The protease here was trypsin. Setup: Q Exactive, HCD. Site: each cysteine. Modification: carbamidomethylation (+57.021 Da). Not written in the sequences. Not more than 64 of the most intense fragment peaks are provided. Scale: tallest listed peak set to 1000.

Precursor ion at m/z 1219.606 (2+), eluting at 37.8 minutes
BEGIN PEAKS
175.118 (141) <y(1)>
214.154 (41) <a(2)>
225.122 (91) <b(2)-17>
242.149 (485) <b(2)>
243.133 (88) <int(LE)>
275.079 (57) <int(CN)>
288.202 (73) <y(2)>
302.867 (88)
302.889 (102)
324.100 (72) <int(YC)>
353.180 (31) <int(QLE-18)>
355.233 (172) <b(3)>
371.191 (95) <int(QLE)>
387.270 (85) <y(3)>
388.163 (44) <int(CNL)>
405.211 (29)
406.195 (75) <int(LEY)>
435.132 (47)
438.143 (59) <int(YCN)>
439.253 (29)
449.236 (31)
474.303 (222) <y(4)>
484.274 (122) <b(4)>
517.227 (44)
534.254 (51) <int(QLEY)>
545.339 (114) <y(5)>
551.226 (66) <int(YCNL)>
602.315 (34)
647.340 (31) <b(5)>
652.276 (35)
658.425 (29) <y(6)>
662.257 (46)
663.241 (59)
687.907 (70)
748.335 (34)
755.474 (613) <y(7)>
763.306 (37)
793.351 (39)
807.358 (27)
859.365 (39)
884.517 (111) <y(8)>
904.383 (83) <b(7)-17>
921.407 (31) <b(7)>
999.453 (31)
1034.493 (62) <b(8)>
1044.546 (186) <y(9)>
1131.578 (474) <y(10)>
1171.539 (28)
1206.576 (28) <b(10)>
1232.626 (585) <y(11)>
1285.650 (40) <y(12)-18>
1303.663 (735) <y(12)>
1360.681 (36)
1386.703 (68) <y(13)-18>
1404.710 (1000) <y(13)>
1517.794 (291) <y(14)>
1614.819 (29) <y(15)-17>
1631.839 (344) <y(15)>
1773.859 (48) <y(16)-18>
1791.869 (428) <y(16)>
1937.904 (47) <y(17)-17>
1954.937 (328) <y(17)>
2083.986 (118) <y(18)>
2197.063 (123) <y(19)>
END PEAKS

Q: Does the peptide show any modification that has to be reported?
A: No reportable modification.

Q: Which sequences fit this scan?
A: LQLEYCNLTATSCEPLASVLR
How sure: 0.99
Alternative assignments: none close

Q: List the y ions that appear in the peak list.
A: y1, y2, y3, y4, y5, y6, y7, y8, y9, y10, y11, y12, y13, y14, y15, y16, y17, y18 and y19.

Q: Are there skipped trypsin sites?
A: There are none.

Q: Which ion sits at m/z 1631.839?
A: m/z 1631.839 = y(15); the last 15 residues (NLTATSCEPLASVLR), charge 1+.

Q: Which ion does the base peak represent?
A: It is y(13) at m/z 1404.710: the last 13 residues (TATSCEPLASVLR), charge 1+.